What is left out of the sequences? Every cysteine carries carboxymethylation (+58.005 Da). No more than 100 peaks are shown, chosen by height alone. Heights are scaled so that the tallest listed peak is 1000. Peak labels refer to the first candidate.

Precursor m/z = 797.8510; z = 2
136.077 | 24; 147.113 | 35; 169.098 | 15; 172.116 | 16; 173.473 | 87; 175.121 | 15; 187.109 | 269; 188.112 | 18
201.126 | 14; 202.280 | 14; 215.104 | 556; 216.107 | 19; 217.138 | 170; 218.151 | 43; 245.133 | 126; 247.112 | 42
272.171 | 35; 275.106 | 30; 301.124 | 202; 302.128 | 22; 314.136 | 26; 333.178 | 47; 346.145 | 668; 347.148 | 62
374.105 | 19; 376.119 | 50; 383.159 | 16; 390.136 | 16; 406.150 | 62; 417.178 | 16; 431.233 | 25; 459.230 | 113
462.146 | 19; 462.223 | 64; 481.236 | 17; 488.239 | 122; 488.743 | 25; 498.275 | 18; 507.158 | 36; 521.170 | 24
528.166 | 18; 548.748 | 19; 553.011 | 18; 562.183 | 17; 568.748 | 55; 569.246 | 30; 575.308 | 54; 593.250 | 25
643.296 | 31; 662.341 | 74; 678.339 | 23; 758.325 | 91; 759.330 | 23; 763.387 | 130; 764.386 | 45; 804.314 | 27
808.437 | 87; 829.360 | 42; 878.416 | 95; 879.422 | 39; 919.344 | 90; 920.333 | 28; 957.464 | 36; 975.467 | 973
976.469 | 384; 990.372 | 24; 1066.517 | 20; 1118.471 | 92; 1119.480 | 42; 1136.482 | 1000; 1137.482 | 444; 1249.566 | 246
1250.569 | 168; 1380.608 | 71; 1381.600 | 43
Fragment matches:
147.113  y(1)
187.109  a(2)
188.112  a(2) isotope
201.126  y(2)-NH3
215.104  b(2)
216.107  b(2) isotope
217.138  int MI-CO
218.151  y(2)
245.133  int MI
247.112  int IC-CO
275.106  int IC
314.136  int PDT
333.178  y(3)
346.145  b(3)
347.148  b(3) isotope
374.105  int CPD
406.150  int MIC
431.233  a(4)
459.230  b(4)
462.223  y(4)
488.239  y(9)²⁺
488.743  y(9)²⁺ isotope
568.748  y(10)²⁺
569.246  y(10)²⁺ isotope
575.308  y(5)
643.296  int PDTSLE
662.341  y(6)
763.387  y(7)
764.386  y(7) isotope
878.416  y(8)
879.422  y(8) isotope
957.464  y(9)-H2O
975.467  y(9)
976.469  y(9) isotope
1118.471  y(10)-H2O
1119.480  y(10)-H2O isotope
1136.482  y(10)
1137.482  y(10) isotope
1249.566  y(11)
1250.569  y(11) isotope
1380.608  y(12)
1381.600  y(12) isotope
Ranking:
1. DVMICPDTSLEDAK [firm, 99%]
Modified residues: only the fixed ones
Formula: C65H107N15O27S2
Calculated monoisotopic mass: 1593.6902 Da
Precursor mass error: -1.7 ppm
Bonds covered: 12 of 13
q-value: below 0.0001
Precursor neutral mass: 1593.687 Da
Order not fixed by the main ion series: D1-V2

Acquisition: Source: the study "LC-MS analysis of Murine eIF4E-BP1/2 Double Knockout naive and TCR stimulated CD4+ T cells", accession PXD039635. The sample comes from Mus musculus. Sample details: material: CD4+ T cells. The peptides come from proteins digested with trypsin. Note that the instrument was Orbitrap Fusion.